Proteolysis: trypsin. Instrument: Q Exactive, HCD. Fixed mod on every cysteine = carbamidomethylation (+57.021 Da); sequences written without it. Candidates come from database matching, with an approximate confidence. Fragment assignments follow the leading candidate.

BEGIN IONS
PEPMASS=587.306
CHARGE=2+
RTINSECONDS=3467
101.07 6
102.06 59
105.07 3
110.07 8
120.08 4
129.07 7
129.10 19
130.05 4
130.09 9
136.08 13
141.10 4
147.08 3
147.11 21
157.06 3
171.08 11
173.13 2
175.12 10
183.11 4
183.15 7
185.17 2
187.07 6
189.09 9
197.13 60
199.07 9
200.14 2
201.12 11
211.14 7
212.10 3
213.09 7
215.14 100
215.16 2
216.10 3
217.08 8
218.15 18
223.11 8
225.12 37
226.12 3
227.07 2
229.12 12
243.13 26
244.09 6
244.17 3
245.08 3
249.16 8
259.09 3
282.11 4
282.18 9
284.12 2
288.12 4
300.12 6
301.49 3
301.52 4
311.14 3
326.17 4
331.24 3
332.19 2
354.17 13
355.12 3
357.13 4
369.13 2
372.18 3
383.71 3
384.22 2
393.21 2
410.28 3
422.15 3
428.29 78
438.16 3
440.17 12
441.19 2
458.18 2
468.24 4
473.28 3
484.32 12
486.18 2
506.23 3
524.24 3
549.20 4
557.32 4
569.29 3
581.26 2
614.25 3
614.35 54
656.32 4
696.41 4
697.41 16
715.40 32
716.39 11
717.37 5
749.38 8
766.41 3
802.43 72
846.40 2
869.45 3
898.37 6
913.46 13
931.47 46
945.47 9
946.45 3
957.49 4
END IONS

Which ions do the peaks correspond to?
a1 = 102.06, y1-H2O = 129.10, y1-NH3 = 130.09, y1 = 147.11, ST-H2O internal = 171.08, PL-CO internal = 183.15, GE internal = 187.07, ST internal = 189.09, ES-H2O internal = 199.07, y2-H2O = 200.14, y2-NH3 = 201.12, PL internal = 211.14, a2 = 215.14, ES internal = 217.08, y2 = 218.15, b2-H2O = 225.12, b2 = 243.13, PLA internal = 282.18, GEP internal = 284.12, TGE internal = 288.12, y3 = 331.24, b3-H2O = 354.17, b3 = 372.18, y8-NH3 2+ = 393.21, y4-H2O = 410.28, y4 = 428.29, b4-H2O = 441.19, y5 = 557.32, y6 = 614.35, y7 = 715.40, y8 = 802.43, y9-H2O = 913.46, y9 = 931.47

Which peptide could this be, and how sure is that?
ELESTGEPLAK, secure

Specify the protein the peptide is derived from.
FIGNL1 interacting regulator of recombination and mitosis (FIRRM, A0A8V0YNH9, Gallus gallus), residues 826 to 836.